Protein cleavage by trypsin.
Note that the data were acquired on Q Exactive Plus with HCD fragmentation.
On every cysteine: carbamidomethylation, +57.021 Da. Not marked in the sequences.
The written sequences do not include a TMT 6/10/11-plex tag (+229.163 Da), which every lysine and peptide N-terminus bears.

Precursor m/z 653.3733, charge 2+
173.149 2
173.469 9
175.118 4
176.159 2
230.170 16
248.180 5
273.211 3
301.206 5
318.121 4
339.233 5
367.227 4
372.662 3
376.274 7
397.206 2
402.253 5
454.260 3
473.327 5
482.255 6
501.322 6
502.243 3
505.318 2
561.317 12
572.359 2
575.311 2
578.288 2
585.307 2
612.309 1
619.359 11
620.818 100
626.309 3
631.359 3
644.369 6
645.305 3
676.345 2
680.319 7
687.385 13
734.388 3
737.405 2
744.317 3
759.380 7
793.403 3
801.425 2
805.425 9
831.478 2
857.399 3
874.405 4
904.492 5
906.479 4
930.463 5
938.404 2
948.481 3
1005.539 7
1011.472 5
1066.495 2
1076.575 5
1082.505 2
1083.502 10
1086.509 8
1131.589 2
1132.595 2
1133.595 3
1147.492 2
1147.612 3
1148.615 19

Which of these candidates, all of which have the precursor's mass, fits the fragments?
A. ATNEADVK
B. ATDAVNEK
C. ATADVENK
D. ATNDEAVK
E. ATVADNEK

ATVADNEK, choice E. For the b and y ions, the match counts are 6 for A, 10 for B, 8 for C, 6 for D and 14 for E.

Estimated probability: 99%
Assigned peaks: y1 (376.274) | y2 (505.318) | y3 (619.359) | y4 (734.388) | y5 (805.425) | y6 (904.492) | y7 (1005.539) | b1 (301.206) | b2 (402.253) | b3 (501.322) | b4 (572.359) | b5 (687.385) | b6 (801.425) | b7 (930.463) | a1 (273.211) | a3 (473.327) | precursor-H2O^2 (644.369) | whole tag (230.170)
Further peaks fit a co-eluting peptide: HDM[Oxidation]DLICR, 2+, precursor 652.82. Ions: y1 (175.118) | b2 (482.255) | y4 (561.317) | y5 (676.345) | b4 (744.317) | b5 (857.399) | y7 (938.404)